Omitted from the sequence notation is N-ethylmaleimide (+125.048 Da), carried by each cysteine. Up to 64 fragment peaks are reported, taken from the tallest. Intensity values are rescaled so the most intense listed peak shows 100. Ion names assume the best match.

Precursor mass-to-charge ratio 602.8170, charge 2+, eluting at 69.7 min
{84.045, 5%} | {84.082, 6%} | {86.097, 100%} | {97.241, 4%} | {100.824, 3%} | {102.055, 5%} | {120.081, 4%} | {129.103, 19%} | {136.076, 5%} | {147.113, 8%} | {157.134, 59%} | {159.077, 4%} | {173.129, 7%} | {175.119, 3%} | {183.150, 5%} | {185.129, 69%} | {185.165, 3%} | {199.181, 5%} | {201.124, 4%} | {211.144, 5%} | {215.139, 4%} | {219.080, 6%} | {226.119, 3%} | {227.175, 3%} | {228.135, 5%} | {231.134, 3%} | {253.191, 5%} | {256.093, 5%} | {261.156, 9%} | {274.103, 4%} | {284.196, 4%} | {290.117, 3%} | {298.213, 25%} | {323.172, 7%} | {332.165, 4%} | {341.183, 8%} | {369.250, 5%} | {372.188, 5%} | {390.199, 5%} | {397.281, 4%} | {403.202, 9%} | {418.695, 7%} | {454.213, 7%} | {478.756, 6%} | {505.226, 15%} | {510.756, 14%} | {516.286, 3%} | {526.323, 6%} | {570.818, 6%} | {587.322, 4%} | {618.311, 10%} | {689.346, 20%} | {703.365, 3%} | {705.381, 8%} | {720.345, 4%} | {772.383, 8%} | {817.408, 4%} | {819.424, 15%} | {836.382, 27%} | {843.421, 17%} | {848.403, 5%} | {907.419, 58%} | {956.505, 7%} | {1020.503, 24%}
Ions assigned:
147.11,y1 +K
261.16,y2 +N
390.20,y3 +E
505.23,y4 +D
618.31,y5 +L
689.35,y6 +A
836.38,y7 +M(ox)
418.70,y7^2
907.42,y8 +A
454.21,y8^2
1020.50,y9 +I
510.76,y9^2
185.13,b2 +AL
298.21,b3 +I
369.25,b4 +A
516.29,b5 +M(ox)
587.32,b6 +A
129.10,y1-18
372.19,y3-18
772.38,y7-64
843.42,y8-64
956.51,y9-64
478.76,y9-64^2
157.13,a2
570.82,p-64^2
199.18,LI-28 internal
219.08,AM(ox) internal
227.18,LI internal
290.12,AM(ox)A internal
332.17,IAM(ox) internal
403.20,IAM(ox)A internal
84.05,E-18 immonium
84.08,K-17 immonium
86.10,L/I immonium
102.06,E immonium
Interpretation: ALIAM(ox)ALDENK
Estimated probability: 0.99
Modifications: oxidation on M5; Calculated monoisotopic mass: 1203.6169 Da; Precursor error: +2.1 ppm; Bond coverage: 9 of 10; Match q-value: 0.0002; From protein: Nuclear autoantigenic sperm protein homolog (Nasp, Q9I7K6); Organism: Drosophila melanogaster; Neutral mass: 1203.619 Da; Order not shown by the fragments: A1-L2

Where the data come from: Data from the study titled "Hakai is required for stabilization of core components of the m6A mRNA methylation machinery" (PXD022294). The sample was sourced from Drosophila melanogaster. The sample: strain: S2R+; material: cells; silac mix: Hakai knockdown (heavy) vs lacZ control knockdown (light), forward. Digestion protease: trypsin. Instrument and fragmentation method: Q Exactive Plus, HCD.